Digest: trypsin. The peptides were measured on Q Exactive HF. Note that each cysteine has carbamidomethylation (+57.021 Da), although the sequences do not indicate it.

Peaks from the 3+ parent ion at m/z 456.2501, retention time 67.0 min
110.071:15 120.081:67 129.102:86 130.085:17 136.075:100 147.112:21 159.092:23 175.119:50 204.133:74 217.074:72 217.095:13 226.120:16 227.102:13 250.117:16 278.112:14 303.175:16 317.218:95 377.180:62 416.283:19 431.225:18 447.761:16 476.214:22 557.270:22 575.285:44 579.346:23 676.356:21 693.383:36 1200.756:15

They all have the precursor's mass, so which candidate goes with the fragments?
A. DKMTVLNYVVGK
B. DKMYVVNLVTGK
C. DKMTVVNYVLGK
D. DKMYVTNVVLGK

C; DKMTVVNYVLGK.

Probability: 99%
Assigned peaks:
  129.10 y1-H2O
  130.09 y1-NH3
  136.08 imm(Y)
  147.11 y1
  204.13 y2
  226.12 b2-H2O
  227.10 b2-NH3
  250.12 internal-NY-CO
  278.11 internal-NY
  317.22 y3
  377.18 internal-VNY
  416.28 y4
  476.21 b4
  557.27 b5-H2O
  575.29 b5
  579.35 y5
  676.36 y6-NH3
  693.38 y6